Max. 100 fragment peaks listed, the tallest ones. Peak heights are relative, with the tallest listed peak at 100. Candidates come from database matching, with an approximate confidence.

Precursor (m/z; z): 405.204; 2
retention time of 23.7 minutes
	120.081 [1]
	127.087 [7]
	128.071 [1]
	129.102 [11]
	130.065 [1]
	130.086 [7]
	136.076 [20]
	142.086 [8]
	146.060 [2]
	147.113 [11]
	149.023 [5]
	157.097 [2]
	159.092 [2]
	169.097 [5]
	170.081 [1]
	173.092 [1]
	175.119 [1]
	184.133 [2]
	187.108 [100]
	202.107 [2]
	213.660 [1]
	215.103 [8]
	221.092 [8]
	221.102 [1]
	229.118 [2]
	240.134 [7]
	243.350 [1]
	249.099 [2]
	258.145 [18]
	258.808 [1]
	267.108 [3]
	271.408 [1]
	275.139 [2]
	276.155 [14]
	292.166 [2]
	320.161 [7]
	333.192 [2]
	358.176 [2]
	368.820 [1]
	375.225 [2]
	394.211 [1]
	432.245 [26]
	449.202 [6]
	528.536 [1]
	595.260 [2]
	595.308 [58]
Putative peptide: DVYGVEK (secure)
Modified residues: none | Formula: C36H56N8O13 | Intensity explained: 81% | Cleavages seen: 5 of 6 | From protein: CARDB domain-containing protein (THSYN_09635, A0A2K8UGR2) | Protein positions: 293-299 | Organism: Candidatus Thiodictyon | Order taken from the database: D1-V2
Assigned peaks: 147.113 [y1 +K]; 276.155 [y2 +E]; 375.225 [y3 +V]; 432.245 [y4 +G]; 595.308 [y5 +Y]; 215.103 [b2 +DV]; 129.102 [y1-H2O]; 130.086 [y1-NH3]; 258.145 [y2-H2O]; 187.108 [a2]; 157.097 [internal-GV]; 221.092 [internal-YG]; 229.118 [internal-VE]; 320.161 [internal-VYG]; 449.202 [internal-YGVE]; 136.076 [immonium Y]

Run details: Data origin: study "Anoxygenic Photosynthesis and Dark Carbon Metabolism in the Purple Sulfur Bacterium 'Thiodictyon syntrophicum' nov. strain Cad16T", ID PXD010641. The origin of the sample is Candidatus Thiodictyon syntrophicum str. Cad16. Enzymatic digestion was performed using trypsin. Acquired on Q Exactive with HCD.